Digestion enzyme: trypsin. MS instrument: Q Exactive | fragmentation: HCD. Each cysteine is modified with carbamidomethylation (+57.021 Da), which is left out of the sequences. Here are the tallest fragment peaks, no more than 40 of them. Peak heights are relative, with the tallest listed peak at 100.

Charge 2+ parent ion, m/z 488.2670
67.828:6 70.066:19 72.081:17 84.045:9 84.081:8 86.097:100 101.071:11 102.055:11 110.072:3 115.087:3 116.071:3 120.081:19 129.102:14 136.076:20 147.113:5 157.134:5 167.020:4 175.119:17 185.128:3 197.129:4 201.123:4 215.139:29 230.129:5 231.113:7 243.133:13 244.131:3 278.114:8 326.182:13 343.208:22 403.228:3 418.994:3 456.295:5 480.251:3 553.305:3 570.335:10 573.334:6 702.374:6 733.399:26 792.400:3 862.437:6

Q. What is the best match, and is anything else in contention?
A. LEYNIPAR, high, 99%

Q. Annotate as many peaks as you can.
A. 70.066: immonium P; 84.045: immonium E-18; 86.097: immonium L/I; 102.055: immonium E; 136.076: immonium Y; 175.119: y1; 215.139: a2; 243.133: b2; 278.114: int. YN; 326.182: y3-17; 343.208: y3; 456.295: y4; 553.305: y5-17; 570.335: y5; 733.399: y6; 862.437: y7

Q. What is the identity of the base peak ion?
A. m/z: 86.097 | Ion: immonium L/I | Description: the immonium ion of leucine or isoleucine

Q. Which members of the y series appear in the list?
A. y1, y3, y4, y5, y6 and y7.

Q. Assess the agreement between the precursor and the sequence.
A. Compared with the calculated m/z (488.2665), the error amounts to +0.9 ppm.

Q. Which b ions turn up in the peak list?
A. b2.